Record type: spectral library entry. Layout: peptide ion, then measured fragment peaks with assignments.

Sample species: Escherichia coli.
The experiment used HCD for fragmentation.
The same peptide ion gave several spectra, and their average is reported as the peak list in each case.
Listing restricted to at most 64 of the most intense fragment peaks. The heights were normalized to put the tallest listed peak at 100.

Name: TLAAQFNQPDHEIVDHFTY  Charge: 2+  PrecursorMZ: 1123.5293
136.076 16 immonium Y
187.144 75 a2
215.139 93 b2
221.129 14 FT-CO internal
225.097 22 DH-CO internal
249.123 22 FT internal
253.093 25 DH internal
257.141 19 HF-CO internal
268.166 18 b3-H2O
271.141 32 AAQ internal
285.134 44 HF internal
286.175 100 b3
339.202 15 b4-H2O
357.214 45 b4
400.163 29 DHF internal
485.276 18 b5
567.260 32 y4
682.281 27 y5
782.351 21
806.375 25
874.442 21 b8
895.436 30
909.429 31
937.422 15
943.431 19
1024.480 26 b18-NH3^2
1090.497 20
1115.043 32 parent-NH3^2
1352.637 21 b12
1354.602 16 y11-H2O
1372.611 63 y11
1373.631 49 y11 13C
1465.695 27 b13
1564.776 23 b14
1679.813 28 b15
1680.792 39 b15 13C
Conf.: 99%

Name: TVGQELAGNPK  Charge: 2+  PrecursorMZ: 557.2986
110.071 4
128.107 3
129.065 2 AG internal
129.102 11 y1-H2O
130.086 3 y1-NH3
136.075 3
141.065 1
147.112 7 y1
155.081 1
159.076 1
161.091 3
169.060 3
173.128 100 a2
173.146 3
175.118 6
185.128 1 LA internal
186.086 9 GQ internal
197.128 1
199.180 1
201.122 23 b2
215.138 3 EL-CO internal
216.097 2
226.154 3 y2-H2O
237.122 2
240.096 2 QE-H2O internal
240.133 1 b3-H2O
243.133 3 EL internal
244.165 13 y2
258.108 2 QE internal
258.143 3 b3
275.171 2
298.103 2
315.129 5 GQE internal
341.181 2 y3-NH3
354.168 1
358.208 3 y3
415.228 9 y4
419.725 2 y8-H2O^2
428.212 2 GQEL internal
469.233 2 y5-NH3
486.265 12 y5
599.349 10 y6
653.289 2
670.318 2
728.391 12 y7
751.332 2
856.445 3 y8
896.443 4 y9-NH3
913.470 38 y9
Conf.: 99%

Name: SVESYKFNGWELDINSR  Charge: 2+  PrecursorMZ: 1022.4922
159.114 31 a2
175.120 18 y1
187.109 36 b2
197.129 5
199.072 6 ES-H2O internal
217.083 6 ES internal
245.128 4 y2-NH3
262.152 8 y2
292.167 17 YK internal
298.141 4 b3-H2O
316.152 19 b3
344.185 30
359.168 5 y3-NH3
362.136 6
376.195 20 y3
379.200 5 SYK internal
385.173 26 b4-H2O
403.184 20 b4
419.194 4
428.217 5
434.194 5
489.280 54 y4
508.248 4 y8-NH3^2
520.243 10
521.234 4
530.226 8
538.253 9 a5
548.237 19 b5-H2O
566.248 5 b5
588.306 20
604.307 21 y5
681.355 15
694.344 5 b6
717.393 23 y6
731.367 5 y12-NH3^2
739.877 27 y12^2
786.414 7
813.410 6 a7
821.409 11 y13^2
823.402 12 b7-H2O
841.412 23 b7
846.435 30 y7
856.414 6 y14-NH3^2
864.924 17 y14^2
920.440 7 y15-H2O^2
929.446 15 y15^2
955.456 11 b8
1004.987 5
1005.480 7
1013.500 23 parent-H2O^2
1013.992 45 parent-NH3^2
1032.514 16 y8
1089.538 46 y9
1186.557 9 y10-NH3
1203.581 65 y10
1333.629 9 y11-NH3
1350.651 100 y11
1461.718 6 y12-NH3
1478.747 35 y12
1533.792 21
1555.720 9 b13
1641.808 10 y13
1728.844 9 y14
1857.879 5 y15
Conf.: 99%

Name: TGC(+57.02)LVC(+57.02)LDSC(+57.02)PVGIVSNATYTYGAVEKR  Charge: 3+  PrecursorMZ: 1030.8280
215.360 100
227.481 12
228.100 24
303.983 29
319.105 50 b3
331.141 13 GC(+57.02)L internal
341.180 26
373.170 13
389.149 20 C(+57.02)LD internal
432.182 22 b4
530.628 15
531.280 16
659.372 24 y6
822.446 27 y7
923.492 45 y8
963.001 35 y18^2
963.522 20
963.953 17
1086.531 44 y9
1187.588 34 y10
1258.604 34 y11
1372.667 21 y12
1373.562 18
1459.699 81 y13
1558.761 66 y14
1560.726 28
1672.905 19
1728.854 38 y16
1924.934 34 y18
1926.989 20
2684.226 17
Conf.: 99%

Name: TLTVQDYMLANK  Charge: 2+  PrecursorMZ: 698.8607
101.071 12 immonium Q
104.053 5 immonium M
110.072 11
120.081 11
129.102 32 y1-H2O
130.086 8 y1-NH3
136.075 13 immonium Y
143.118 5
147.113 17 y1
152.057 4
155.081 7
155.118 7
169.133 7
173.093 4
173.128 31 TV-CO internal
175.119 10
183.113 13 TV-H2O internal
185.165 6
187.144 100 a2
197.128 4 b2-H2O
198.087 4
199.180 15
201.123 16 TV internal
213.159 4
215.139 45 b2
217.136 5
226.118 15
227.175 18
244.093 4 QD internal
244.129 9 y2-NH3
261.156 13 y2
279.133 25
297.155 14
298.176 26 b3-H2O
315.166 6 y3-NH3
316.187 17 b3
319.198 5
332.193 16 y3
369.251 6
397.245 9 b4-H2O
407.155 4 QDY internal
410.137 5 DYM internal
416.228 4
445.277 14 y4
482.730 5 y8-H2O^2
521.169 4
576.319 8 y5
649.845 5
706.377 32
739.383 12 y6
805.450 10
820.406 7
854.406 19 y7
927.402 11
936.484 7
952.466 8
964.452 4 y8-H2O
965.440 14 y8-NH3
982.466 36 y8
1019.523 5
1081.535 15 y9
1083.523 7
1154.558 4
1182.582 25 y10
Conf.: 99%